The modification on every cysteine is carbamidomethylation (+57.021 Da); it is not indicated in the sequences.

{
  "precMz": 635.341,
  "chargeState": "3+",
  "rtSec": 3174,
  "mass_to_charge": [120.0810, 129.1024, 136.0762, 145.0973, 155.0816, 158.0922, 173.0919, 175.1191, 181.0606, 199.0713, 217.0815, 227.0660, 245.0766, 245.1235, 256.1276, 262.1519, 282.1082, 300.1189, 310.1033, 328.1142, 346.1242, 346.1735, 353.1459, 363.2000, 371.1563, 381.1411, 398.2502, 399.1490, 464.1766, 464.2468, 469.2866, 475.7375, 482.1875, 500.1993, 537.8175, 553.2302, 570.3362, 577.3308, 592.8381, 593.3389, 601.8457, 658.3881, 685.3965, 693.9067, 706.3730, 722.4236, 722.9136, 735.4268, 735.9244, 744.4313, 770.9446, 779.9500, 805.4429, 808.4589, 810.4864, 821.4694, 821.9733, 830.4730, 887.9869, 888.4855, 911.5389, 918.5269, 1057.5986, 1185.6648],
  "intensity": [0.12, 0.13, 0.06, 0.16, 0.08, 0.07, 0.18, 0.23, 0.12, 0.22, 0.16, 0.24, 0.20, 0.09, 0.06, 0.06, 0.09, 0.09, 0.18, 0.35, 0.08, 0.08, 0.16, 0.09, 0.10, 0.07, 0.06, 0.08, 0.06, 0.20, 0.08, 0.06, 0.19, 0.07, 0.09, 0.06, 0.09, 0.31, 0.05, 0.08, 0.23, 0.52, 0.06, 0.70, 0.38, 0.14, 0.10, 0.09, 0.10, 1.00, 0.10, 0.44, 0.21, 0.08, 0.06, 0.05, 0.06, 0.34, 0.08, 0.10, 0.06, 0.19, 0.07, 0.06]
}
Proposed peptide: EDTATALQRLVELTTSR
Assignment confidence: 99%
PTMs: none | Calculated mass: 1903.0011 Da | Matched intensity: 77% | Bonds covered: 16 of 16 | Precursor neutral mass: 1903.001 Da | Residues the ladder does not order: none
Annotation: y13²⁺ at 744.4313, y12²⁺ at 693.9067, y11²⁺ at 658.3881, y14²⁺ at 779.9500, y6 at 706.3730, b3-H2O at 328.1142, y15²⁺ at 830.4730, y5 at 577.3308, b2-H2O at 227.0660, y1 at 175.1191, y10²⁺ at 601.8457, y7 at 805.4429, b2 at 245.0766, y4 at 464.2468, y8 at 918.5269, internal TA at 173.0919, a2 at 217.0815, internal TA-CO at 145.0973, y14-H2O²⁺ at 770.9446, y13-NH3²⁺ at 735.9244, y16²⁺ isotope at 888.4855, y2-NH3 at 245.1235, y9²⁺ at 537.8175, y3 at 363.2000, y13-H2O²⁺ at 735.4268, y16²⁺ at 887.9869, internal ALQR at 469.2866, b4-H2O at 399.1490, internal TA-H2O at 155.0816, y3-NH3 at 346.1735, y10-NH3²⁺ at 593.3389, b3 at 346.1242, b5-H2O at 500.1993, y1-NH3 at 158.0922, y9-NH3 at 1057.5986, y12-NH3²⁺ at 685.3965, y2 at 262.1519, y10-NH3 at 1185.6648, internal LQR at 398.2502, y15-H2O²⁺ isotope at 821.9733, y15-H2O²⁺ at 821.4694, y10-H2O²⁺ at 592.8381

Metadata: Sample details: run type: standard. Note that fragmentation was by HCD. The sample consists of synthetic peptides.